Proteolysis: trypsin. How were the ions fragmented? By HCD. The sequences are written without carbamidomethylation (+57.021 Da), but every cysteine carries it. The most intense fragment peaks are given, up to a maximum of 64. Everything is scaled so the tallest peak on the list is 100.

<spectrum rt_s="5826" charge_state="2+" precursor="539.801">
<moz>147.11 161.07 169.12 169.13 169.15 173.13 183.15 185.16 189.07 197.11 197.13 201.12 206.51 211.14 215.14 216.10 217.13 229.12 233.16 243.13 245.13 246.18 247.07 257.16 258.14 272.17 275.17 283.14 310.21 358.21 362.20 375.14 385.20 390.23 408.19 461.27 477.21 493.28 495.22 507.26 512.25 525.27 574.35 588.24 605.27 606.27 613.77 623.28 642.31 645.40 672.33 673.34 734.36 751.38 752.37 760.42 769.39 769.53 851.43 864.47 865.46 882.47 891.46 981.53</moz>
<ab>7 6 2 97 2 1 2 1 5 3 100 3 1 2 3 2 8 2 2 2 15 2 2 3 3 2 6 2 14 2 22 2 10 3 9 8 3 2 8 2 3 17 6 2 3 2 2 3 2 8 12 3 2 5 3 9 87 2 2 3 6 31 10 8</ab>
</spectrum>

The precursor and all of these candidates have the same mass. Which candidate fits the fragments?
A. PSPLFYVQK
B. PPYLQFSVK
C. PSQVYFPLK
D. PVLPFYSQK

Answer: D
Matching b and y ions: 3 for A, 3 for B, 2 for C and 11 for D.

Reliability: almost certain, 99%
Labelled peaks:
m/z 147.11: y1
m/z 275.17: y2
m/z 362.20: y3
m/z 525.27: y4
m/z 672.33: y5
m/z 769.39: y6
m/z 385.20: y6++
m/z 882.47: y7
m/z 981.53: y8
m/z 197.13: b2
m/z 310.21: b3
m/z 257.16: y2-H2O
m/z 258.14: y2-NH3
m/z 507.26: y4-H2O
m/z 751.38: y6-H2O
m/z 752.37: y6-NH3
m/z 864.47: y7-H2O
m/z 169.13: a2
m/z 183.15: internal LP-CO
m/z 211.14: internal LP
m/z 216.10: internal SQ
m/z 217.13: internal PF-CO
m/z 245.13: internal PF
m/z 358.21: internal LPF
m/z 408.19: internal PFY
m/z 495.22: internal PFYS
m/z 623.28: internal PFYSQ